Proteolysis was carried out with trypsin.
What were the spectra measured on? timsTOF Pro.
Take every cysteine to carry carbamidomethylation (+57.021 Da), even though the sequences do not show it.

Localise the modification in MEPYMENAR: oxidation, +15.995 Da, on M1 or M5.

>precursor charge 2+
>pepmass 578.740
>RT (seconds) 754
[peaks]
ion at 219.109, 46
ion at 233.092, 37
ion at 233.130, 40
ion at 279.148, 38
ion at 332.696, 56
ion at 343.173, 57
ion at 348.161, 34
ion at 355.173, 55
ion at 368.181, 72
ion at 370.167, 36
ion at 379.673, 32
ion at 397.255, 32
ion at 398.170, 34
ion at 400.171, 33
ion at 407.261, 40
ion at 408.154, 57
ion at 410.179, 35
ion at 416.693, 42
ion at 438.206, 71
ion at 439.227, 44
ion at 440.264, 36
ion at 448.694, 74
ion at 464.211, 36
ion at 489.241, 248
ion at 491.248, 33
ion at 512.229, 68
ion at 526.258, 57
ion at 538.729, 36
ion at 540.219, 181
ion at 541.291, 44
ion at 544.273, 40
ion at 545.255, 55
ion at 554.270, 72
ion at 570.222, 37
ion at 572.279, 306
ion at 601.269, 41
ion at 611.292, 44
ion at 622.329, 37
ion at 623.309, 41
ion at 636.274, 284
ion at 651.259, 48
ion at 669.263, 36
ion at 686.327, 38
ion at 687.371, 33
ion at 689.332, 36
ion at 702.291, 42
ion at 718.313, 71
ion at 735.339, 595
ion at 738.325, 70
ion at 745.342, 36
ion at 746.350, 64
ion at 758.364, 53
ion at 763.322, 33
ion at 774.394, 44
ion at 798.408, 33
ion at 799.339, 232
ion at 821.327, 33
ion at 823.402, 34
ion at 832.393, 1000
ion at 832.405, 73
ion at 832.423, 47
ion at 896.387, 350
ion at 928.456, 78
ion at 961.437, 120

Result: site M5, MEPYM(ox)ENAR. Take y5 at 636.274, y6 at 799.339 and y7 at 896.387: this evidence fits M5 and not M1.

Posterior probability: 95%
Peaks accounted for:
233.092 → a2
343.173 → y3-NH3
400.171 → y6++
408.154 → internal PYM(ox)
448.694 → y7++
489.241 → y4
570.222 → prec-NH3++
572.279 → y5-CH4SO
636.274 → y5
735.339 → y6-CH4SO
799.339 → y6
832.393 → y7-CH4SO
896.387 → y7
961.437 → y8-CH4SO